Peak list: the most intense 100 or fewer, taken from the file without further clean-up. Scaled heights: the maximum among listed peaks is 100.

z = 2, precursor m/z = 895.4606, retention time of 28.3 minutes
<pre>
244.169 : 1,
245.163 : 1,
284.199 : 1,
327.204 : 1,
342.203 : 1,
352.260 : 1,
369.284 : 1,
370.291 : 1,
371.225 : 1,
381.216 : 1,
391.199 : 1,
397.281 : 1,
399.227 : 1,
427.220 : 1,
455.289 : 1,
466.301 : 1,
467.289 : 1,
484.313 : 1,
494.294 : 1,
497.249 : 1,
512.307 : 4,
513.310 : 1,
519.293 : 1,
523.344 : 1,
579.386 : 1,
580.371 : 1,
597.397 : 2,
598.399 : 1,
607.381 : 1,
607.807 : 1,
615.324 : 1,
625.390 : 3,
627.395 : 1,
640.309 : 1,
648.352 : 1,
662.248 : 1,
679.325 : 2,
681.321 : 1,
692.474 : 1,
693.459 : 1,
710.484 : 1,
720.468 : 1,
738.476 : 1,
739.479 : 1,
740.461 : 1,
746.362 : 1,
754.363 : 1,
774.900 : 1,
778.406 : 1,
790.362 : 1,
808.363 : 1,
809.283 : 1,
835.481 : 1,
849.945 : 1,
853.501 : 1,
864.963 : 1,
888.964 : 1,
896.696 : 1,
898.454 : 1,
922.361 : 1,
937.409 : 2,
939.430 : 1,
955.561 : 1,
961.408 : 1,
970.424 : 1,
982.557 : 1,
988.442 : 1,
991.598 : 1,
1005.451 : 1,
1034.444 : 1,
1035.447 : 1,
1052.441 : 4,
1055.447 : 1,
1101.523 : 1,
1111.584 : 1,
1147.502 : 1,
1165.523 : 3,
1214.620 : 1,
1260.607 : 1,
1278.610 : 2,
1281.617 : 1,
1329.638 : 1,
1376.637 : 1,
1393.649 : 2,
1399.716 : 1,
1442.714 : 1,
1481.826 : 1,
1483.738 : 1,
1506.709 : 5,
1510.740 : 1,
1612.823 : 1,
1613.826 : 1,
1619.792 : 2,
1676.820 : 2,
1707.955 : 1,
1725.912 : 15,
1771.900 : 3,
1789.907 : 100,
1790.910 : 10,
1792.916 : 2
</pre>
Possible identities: {"LGILDLLDEEC[+57.0215]KM[+15.9949]PK": "99%"}
Calculated mass: 1788.9002 Da | Explained intensity: 82% | Bonds covered: 13 of 14 | Protein's organism: Mus musculus | Measured neutral mass: 1788.907 Da | Residues the ladder does not order: P14-K15
Assignments:
244.169	y2
391.199	y3
519.293	y4
679.325	y5
808.363	y6
937.409	y7
1052.441	y8
1165.523	y9
1278.610	y10
1393.649	y11
1506.709	y12
1619.792	y13
1676.820	y14
284.199	b3
397.281	b4
512.307	b5
625.390	b6
738.476	b7
853.501	b8
982.557	b9
1111.584	b10
1399.716	b12
327.204	y3-CH4SO
615.324	y5-CH4SO
790.362	y6-H2O
988.442	y8-CH4SO
1101.523	y9-CH4SO
1147.502	y9-H2O
1260.607	y10-H2O
1329.638	y11-CH4SO
1442.714	y12-CH4SO
1612.823	y14-CH4SO
494.294	b5-H2O
607.381	b6-H2O
720.468	b7-H2O
835.481	b8-H2O
369.284	a4
484.313	a5
597.397	a6
710.484	a7
1789.907	prec
370.291	a4 isotope
513.310	b5 isotope
598.399	a6 isotope
739.479	b7 isotope
1613.826	y14-CH4SO isotope
1790.910	prec isotope

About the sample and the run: This sample is of Mus musculus origin. Recorded for this sample: extract: BONCAT-labelled protein enrichment (DBCO beads). Enzyme used for proteolysis: trypsin. Spectra were acquired on timsTOF Pro.